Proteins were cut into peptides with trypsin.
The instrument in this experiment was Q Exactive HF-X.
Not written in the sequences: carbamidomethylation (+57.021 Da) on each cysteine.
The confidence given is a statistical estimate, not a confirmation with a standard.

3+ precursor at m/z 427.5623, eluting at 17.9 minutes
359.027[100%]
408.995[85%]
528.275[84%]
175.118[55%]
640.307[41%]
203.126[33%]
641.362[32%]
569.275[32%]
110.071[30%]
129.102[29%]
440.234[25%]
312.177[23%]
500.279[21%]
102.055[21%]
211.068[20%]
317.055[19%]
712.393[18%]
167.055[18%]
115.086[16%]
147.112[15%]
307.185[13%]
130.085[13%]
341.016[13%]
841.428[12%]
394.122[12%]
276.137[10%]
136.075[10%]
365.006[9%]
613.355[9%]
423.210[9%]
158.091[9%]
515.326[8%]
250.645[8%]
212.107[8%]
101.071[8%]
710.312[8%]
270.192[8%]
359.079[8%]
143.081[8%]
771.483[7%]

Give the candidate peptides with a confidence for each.
IERLEAEQHR 0.98

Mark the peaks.
Imm-Q (101.071), Imm-E (102.055), Imm-H (110.071), y1-NH3 (158.091), y1 (175.118), y3-NH3++ (212.107), y4-H2O++ (276.137), y2 (312.177), y3-NH3 (423.210), y3 (440.234), internal ERLE (528.275), y4 (569.275), y5 (640.307), b5 (641.362), b6 (712.393), b7 (841.428)